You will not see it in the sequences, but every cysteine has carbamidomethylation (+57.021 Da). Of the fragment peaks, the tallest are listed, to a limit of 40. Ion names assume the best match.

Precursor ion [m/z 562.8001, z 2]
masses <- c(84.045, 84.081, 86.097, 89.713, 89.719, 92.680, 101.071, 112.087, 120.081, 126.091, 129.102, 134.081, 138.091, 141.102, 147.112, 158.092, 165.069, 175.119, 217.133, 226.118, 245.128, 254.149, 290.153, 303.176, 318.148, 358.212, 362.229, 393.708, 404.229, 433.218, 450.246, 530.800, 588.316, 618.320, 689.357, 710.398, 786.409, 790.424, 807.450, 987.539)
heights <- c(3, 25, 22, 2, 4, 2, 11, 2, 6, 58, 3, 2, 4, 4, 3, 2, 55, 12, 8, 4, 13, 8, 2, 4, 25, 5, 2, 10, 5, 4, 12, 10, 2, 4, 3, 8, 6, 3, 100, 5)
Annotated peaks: {"y7": 807.450, "imm(K(ac)-17)": 126.091, "b2": 318.148, "imm(L/I)": 86.097, "int. PF": 245.128, "y1": 175.119, "y4": 450.246, "precursor-64^2": 530.800, "y6": 710.398, "b2-64": 254.149, "int. PF-28": 217.133, "imm(F)": 120.081, "y7^2": 404.229, "int. PFI": 358.212, "y3": 303.176, "y4-17": 433.218, "y7-17": 790.424, "a2": 290.153, "imm(R-17)": 112.087, "y1-17": 158.092}
Best match: M[Oxidation]K[Acetyl]PFIFGAR (strong, 85%)
Modifications: oxidation on M1 and acetylation on K2
Molecular formula: C53H81N13O12S
Calculated mass: 1123.5848 Da
Mass error: +0.7 ppm
Explained intensity: 66%
Cleavages seen: 5 of 8
Precursor neutral mass: 1123.586 Da

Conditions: Sample conditions: method: data-dependent acquisition. The protease here was trypsin. The data were collected using HCD fragmentation.